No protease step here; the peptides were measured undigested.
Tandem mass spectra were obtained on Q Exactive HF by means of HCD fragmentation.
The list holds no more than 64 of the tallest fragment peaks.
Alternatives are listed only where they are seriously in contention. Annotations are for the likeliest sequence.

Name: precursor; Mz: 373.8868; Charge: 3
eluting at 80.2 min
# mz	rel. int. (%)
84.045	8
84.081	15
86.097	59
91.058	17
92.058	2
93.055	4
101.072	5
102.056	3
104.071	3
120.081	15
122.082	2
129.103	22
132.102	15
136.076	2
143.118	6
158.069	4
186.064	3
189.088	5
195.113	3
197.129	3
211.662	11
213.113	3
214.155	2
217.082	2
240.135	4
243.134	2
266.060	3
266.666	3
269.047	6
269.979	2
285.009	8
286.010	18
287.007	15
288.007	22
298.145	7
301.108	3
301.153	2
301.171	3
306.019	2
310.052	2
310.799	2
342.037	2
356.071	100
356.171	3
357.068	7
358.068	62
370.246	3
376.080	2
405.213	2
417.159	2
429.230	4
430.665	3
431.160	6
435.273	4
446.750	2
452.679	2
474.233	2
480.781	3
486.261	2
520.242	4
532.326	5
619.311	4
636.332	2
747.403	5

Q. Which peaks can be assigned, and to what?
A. 132.10 y1+ +L | 405.21 b3+ +KEF | 520.24 b4+ +D | 619.31 b5+ +V | 747.40 b6+ +K | 240.14 b2-H2O+ | 301.15 b5-H2O++ | 429.23 b7-H2O++ | 486.26 b8-NH3++ | 370.25 internal KQI | 84.05 Imm-E-H2O | 84.08 Imm-K-NH3 | 86.10 Imm-L/I | 101.07 Imm-Q | 102.06 Imm-E | 120.08 Imm-F

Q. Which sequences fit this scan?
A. KEFDVKQIL (secure, 99%)

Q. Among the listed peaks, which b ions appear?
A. b3, b4, b5 and b6.

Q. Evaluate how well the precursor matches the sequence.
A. Computed m/z 373.8851, giving +4.5 ppm error.

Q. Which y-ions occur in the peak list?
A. y1.

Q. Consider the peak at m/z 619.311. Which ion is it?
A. What appears at m/z 619.311 is b5+, namely the first 5 residues (KEFDV), charge 1+.